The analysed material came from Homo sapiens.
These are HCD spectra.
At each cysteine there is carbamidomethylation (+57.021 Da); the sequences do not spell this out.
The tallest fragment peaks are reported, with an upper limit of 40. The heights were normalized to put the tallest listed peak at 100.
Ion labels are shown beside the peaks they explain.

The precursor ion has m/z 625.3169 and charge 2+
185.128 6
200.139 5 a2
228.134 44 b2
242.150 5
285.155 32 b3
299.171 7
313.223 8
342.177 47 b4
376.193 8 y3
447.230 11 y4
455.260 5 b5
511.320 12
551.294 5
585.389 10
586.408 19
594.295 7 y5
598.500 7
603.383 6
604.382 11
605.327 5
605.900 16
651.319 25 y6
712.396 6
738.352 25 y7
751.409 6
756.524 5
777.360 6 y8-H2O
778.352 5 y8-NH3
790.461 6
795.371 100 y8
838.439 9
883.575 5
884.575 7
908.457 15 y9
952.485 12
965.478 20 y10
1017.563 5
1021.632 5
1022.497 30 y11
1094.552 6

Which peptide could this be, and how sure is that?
{"(+43.01)-ALGGLGSGFASNR": "99%"}

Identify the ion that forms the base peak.
m/z 795.371 = y8; the last 8 residues (GSGFASNR), charge 1+.